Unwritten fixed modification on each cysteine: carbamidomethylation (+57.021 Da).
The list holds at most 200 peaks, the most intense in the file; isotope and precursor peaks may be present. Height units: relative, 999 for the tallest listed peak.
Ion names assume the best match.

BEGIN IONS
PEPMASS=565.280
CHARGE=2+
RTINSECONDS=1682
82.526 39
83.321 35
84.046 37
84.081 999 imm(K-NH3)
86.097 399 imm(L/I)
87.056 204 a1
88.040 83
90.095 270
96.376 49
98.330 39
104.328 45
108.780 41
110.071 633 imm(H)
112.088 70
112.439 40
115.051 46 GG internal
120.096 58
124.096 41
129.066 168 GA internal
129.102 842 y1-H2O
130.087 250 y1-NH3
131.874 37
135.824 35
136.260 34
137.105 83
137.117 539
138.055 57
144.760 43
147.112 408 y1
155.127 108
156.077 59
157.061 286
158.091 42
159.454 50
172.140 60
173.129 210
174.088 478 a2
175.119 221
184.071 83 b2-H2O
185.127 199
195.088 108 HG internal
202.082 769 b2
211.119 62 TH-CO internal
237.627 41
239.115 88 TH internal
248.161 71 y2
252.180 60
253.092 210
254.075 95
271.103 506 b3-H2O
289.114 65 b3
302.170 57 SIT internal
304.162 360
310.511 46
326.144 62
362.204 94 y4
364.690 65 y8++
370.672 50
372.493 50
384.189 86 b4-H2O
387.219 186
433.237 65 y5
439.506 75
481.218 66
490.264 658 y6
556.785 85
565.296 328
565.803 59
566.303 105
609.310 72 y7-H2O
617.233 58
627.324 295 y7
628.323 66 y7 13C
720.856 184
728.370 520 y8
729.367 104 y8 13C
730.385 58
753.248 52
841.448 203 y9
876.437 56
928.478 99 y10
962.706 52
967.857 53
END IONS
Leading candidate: NSSITHGAGGTK
Estimated confidence: 0.99
Modified residues: none | Formula: C45H76N16O18 | Bonds covered: 9 of 11

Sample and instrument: Source species: Homo sapiens. Experimental condition: material: eutopic endometrial stromal cells; method: SILAC spike-in standard, Q Exactive LC-MS/MS. Digestion enzyme: trypsin. Precursor fragmentation: HCD.